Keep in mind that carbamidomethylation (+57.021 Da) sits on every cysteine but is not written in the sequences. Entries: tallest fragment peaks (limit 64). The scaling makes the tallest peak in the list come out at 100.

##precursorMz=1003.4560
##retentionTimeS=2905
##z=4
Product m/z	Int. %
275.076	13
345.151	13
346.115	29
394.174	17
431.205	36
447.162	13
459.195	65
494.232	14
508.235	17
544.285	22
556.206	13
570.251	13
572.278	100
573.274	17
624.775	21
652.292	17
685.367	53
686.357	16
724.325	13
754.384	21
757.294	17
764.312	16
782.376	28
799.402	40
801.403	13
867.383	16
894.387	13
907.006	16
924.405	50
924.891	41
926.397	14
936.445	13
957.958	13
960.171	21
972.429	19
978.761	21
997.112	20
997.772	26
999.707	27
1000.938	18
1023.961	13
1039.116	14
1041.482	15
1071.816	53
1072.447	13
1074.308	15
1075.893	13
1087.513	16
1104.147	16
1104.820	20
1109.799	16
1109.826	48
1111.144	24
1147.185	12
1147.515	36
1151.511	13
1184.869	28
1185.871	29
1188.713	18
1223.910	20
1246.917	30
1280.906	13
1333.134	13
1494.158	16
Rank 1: NCAILINPQGPFSQCHQVVPPQSSFASCVHGQCGTK
Est. probability: 0.90
Modifications: only the fixed ones | Molecular formula: C170H264N52O53S4 | Theoretical neutral mass: 4009.8444 Da | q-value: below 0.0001
Peak identities: 572.278 b5, 459.195 b4, 685.367 b6, 924.405 y17^2, 799.402 b7, 431.205 a4, 1147.515 y21-NH3^2, 346.115 b3, 782.376 b7-NH3, 1184.869 y32^3, 544.285 a5, 394.174 y7^2, 757.294 internal PFSQCH, 1494.158 y27^2, 1087.513 y20^2, 867.383 y16-NH3^2, 1039.116 y28^3, 275.076 b2, 1023.961 b18-H2O^2, 447.162 internal QCGT, 1147.185 y31^3

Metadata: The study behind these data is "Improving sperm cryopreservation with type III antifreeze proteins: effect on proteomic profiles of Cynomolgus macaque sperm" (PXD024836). Recorded for this sample: organism: Macaca fascicularis; material: sperm. Enzymatic digestion was performed using trypsin. Spectra from timsTOF Pro.